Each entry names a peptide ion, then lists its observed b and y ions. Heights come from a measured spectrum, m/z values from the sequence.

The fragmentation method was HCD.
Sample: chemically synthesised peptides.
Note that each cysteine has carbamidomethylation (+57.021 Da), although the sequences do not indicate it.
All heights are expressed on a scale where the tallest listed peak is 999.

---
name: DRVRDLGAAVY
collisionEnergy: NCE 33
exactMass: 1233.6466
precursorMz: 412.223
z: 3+
masses: [954.512, 883.474, 527.305, 477.759, 442.241, 406.722, 378.212, 321.670, 281.150, 272.135, 264.156, 182.081]
heights: [70, 30, 120, 999, 559, 90, 10, 230, 20, 20, 30, 649]
ann: ["b9", "b8", "b4", "b9++", "b8++", "b7++", "b6++", "b5++", "y2", "b2", "b4++", "y1"]

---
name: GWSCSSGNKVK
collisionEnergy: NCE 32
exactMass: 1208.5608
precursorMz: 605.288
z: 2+
masses: [1063.463, 966.467, 879.435, 719.405, 632.373, 576.777, 545.341, 483.737, 440.221, 374.276, 331.140, 246.181, 244.108, 147.113]
heights: [216, 999, 405, 513, 189, 95, 67, 500, 95, 81, 54, 135, 797, 391]
ann: ["b10", "y9", "y8", "y7", "y6", "y10++", "y5", "y9++", "y8++", "y3", "b3", "y2", "b2", "y1"]

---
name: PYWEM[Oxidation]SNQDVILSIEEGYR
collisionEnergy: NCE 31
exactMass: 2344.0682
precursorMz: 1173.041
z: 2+
masses: [1622.802, 1535.770, 1421.727, 1379.594, 1293.668, 1266.510, 1178.642, 1167.441, 1079.573, 1052.414, 1042.983, 966.489, 924.356, 853.405, 810.313, 766.373, 723.281, 653.289, 576.245, 524.246, 447.203, 395.204, 338.182, 261.123, 175.119]
heights: [80, 110, 120, 40, 290, 100, 240, 110, 649, 70, 30, 839, 80, 999, 80, 260, 150, 569, 320, 280, 280, 360, 30, 529, 180]
ann: ["y14", "y13", "y12", "b11", "y11", "b10", "y10", "b9", "y9", "b8", "y17++", "y8", "b7", "y7", "b6", "y6", "b5", "y5", "b4", "y4", "b3", "y3", "y2", "b2", "y1"]

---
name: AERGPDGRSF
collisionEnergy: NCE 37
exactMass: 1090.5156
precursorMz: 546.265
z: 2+
masses: [735.342, 683.311, 678.321, 626.289, 581.268, 510.746, 466.241, 463.726, 446.225, 420.210, 414.210, 357.188, 339.664, 253.118, 201.087, 166.086]
heights: [564, 113, 177, 999, 48, 16, 951, 97, 290, 226, 97, 226, 32, 177, 161, 177]
ann: ["y7", "b7", "y6", "b6", "y5", "y9++", "y4", "b9++", "y8++", "b8++", "b4", "b3", "y6++", "y2", "b2", "y1"]

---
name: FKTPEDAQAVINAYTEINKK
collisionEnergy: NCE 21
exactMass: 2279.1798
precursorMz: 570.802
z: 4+
masses: [988.473, 917.436, 839.444, 789.378, 781.930, 746.412, 732.425, 718.341, 712.032, 711.711, 682.383, 669.013, 646.864, 635.330, 603.314, 597.330, 544.275, 540.788, 521.623, 497.944, 494.740, 459.222, 455.258, 431.578, 395.193, 377.218, 359.674, 302.160, 276.171, 147.113]
heights: [34, 34, 52, 103, 34, 379, 17, 86, 34, 17, 999, 121, 534, 86, 52, 379, 34, 103, 34, 69, 172, 276, 34, 34, 190, 17, 69, 34, 86, 17]
ann: ["b9", "b8", "y15++", "b7", "y14++", "y13++", "y6", "b6", "b19+++", "y19+++", "y12++", "y18+++", "y11++", "y17+++", "b5", "y10++", "b10++", "y9++", "y14+++", "y13+++", "b9++", "b8++", "y12+++", "y11+++", "b7++", "b3", "b6++", "b5++", "b2", "y1"]

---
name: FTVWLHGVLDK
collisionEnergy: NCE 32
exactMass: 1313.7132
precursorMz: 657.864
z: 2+
masses: [1168.615, 1167.652, 1066.604, 1053.588, 967.536, 940.504, 841.436, 784.414, 781.457, 668.373, 647.355, 584.330, 534.271, 533.806, 531.314, 484.272, 474.292, 391.232, 375.224, 348.192, 334.690, 262.140, 249.123, 147.113]
heights: [100, 80, 390, 70, 929, 90, 60, 80, 679, 999, 70, 230, 140, 460, 539, 380, 60, 70, 200, 90, 70, 300, 529, 270]
ann: ["b10", "y10", "y9", "b9", "y8", "b8", "b7", "b6", "y7", "y6", "b5", "y10++", "b4", "y9++", "y5", "y8++", "y4", "y7++", "y3", "b3", "y6++", "y2", "b2", "y1"]